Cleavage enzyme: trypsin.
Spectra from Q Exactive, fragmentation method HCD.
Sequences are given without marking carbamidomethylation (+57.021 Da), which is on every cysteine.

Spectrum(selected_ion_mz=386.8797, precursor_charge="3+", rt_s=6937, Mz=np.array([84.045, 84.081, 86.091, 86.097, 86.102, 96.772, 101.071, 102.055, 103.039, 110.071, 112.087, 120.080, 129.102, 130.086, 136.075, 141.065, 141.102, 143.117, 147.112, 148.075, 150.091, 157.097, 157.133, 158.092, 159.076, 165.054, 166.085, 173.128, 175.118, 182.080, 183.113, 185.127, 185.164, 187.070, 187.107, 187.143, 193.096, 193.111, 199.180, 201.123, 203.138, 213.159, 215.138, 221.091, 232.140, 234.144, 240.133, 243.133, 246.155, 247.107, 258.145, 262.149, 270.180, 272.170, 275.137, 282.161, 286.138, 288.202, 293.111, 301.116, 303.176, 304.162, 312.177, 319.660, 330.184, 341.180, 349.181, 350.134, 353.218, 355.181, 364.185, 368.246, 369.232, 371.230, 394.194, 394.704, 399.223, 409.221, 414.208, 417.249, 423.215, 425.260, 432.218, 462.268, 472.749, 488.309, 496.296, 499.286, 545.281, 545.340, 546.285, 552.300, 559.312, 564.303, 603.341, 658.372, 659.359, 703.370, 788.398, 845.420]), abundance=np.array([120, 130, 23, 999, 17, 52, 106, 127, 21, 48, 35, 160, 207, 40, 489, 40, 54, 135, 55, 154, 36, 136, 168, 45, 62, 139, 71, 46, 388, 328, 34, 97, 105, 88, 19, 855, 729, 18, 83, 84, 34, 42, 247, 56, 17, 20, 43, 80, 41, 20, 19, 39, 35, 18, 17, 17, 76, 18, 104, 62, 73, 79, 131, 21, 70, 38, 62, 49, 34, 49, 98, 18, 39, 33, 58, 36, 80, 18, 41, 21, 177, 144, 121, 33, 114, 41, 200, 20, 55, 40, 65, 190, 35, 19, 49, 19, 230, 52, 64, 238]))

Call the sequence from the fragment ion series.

Precursor (3+) at m/z 386.8797: neutral mass 1157.617 Da.

y ions, from the C-terminus, starting at water plus a proton (19.018):
y1 175.118: +156.100 = R
y2 312.177: +137.059 = H
y3 425.260: +113.083 = L/I
y4 496.296: +71.036 = A
y5 659.359: +163.063 = Y
y6 788.398: +129.039 = E
y7 845.420: +57.022 = G
Gap from the last y ion to MH+: 313.20 = a stretch that the mass alone does not identify

b series, read from the N-terminus, beginning at a proton (1.007):
b2 215.138: +214.131 = a gap (could be L/I + T, in either order)
b 371.230: +156.092 = a gap (could be R, or G + V, in either order)

Given the precursor mass, the b ion at 215.138 and the y ion at 845.420 break bonds that are 99.07 apart: V

Reading, N- to C-terminus: [gap 214.131]VGEYALHR (unresolved stretches are given as masses). Each L may be isoleucine.

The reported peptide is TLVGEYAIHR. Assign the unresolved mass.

- TL: calculated 214.132, observed 214.131
Its calculated mass is 1157.619 Da, and the precursor gives 1157.617.

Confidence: 0.99
Annotation: 84.045: immonium E-H2O, 86.097: immonium L/I, 102.055: immonium E, 110.071: immonium H, 112.087: immonium R-NH3, 129.102: int. VG-CO, 136.075: immonium Y, 157.097: int. VG, 157.133: int. AI-CO, 158.092: y1-NH3, 159.076: int. GE-CO, 175.118: y1, 185.127: int. AI, 185.164: int. LV-CO, 187.070: int. GE, 187.143: a2, 213.159: int. LV, 215.138: b2, 270.180: int. LVG, 286.138: int. VGE, 293.111: int. EY, 312.177: y2, 330.184: y5++, 350.134: int. GEY, 353.218: b4-H2O, 371.230: b4, 394.704: y6++, 399.223: int. LVGE, 414.208: y7-H2O++, 423.215: y7++, 425.260: y3, 472.749: y8++, 496.296: y4, 659.359: y5, 788.398: y6, 845.420: y7